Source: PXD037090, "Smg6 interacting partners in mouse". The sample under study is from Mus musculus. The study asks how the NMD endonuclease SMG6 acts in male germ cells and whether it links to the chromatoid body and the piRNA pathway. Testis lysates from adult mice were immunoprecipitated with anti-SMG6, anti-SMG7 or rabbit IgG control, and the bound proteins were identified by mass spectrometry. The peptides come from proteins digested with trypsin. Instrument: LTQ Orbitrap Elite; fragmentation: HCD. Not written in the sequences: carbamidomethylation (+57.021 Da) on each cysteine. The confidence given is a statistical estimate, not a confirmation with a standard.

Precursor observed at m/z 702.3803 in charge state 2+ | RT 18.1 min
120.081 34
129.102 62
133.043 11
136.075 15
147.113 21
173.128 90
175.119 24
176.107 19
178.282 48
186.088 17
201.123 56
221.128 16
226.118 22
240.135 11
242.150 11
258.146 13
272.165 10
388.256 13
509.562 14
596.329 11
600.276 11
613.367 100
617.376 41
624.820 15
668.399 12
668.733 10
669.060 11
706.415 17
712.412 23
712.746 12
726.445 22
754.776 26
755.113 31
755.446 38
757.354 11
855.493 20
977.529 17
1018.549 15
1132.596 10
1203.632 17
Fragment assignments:
| m/z | ion |
|---|---|
| 129.102 | y1-H2O |
| 136.075 | imm. Y |
| 147.113 | y1 |
| 173.128 | a2 |
| 186.088 | internal-AN |
| 201.123 | b2 |
| 226.118 | internal-PQ |
| 242.150 | internal-QL |
| 258.146 | y2-NH3 |
| 272.165 | b3 |
| 388.256 | y3 |
| 613.367 | y5 |
| 726.445 | y6 |
| 855.493 | y7 |
| 1018.549 | y8 |
| 1132.596 | y9 |
| 1203.632 | y10 |
Peptide candidates: {"TVANYEIPQLQK": 0.99}
PTMs: none
Formula: C63H102N16O20
Calculated monoisotopic mass: 1402.7456 Da
Error: +0.3 ppm
Share of listed intensity explained: 53%
Backbone bonds with an ion: 8 of 11
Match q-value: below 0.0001
Observed mass: 1402.746 Da
Order taken from the database: T1-V2, P8-Q9, L10-Q11